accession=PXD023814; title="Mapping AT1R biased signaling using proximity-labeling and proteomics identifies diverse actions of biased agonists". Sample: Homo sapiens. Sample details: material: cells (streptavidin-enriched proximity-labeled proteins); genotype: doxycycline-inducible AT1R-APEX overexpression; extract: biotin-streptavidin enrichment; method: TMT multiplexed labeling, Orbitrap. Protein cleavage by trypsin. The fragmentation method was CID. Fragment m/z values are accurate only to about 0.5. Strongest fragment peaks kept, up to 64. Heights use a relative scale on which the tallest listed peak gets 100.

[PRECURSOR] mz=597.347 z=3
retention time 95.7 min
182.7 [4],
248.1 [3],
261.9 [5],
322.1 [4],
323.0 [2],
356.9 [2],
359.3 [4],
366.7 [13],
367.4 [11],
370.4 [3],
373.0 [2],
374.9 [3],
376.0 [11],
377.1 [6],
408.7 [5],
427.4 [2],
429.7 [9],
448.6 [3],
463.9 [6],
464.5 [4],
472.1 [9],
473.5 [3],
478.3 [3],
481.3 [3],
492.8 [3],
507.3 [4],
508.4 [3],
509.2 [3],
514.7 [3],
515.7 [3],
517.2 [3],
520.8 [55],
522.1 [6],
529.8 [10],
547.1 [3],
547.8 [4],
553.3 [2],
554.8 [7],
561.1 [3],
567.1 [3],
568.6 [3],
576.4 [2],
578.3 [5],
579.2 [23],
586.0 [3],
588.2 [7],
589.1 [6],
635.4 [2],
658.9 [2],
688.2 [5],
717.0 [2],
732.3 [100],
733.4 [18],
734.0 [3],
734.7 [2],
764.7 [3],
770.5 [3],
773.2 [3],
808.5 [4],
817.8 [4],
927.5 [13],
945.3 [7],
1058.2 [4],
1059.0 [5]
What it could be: {"[TMT6plex]-EESILGSIPLLSFR": "very high, 99%"}
Mods: a TMT 6/10/11-plex tag on the N-terminus
Molecular formula: C79[13C]4H137N18[15N]O24
Theoretical neutral mass: 1789.0188 Da
Organism: Homo sapiens
Precursor neutral mass: 1789.019 Da
Identified fragments:
y2: 322.1
y6: 732.3
y6²⁺: 366.7
b4: 688.2
b6²⁺: 429.7
b7: 945.3
b8²⁺: 529.8
b7-H2O: 927.5
b8-H2O²⁺: 520.8
a3: 547.1
y6 13C: 733.4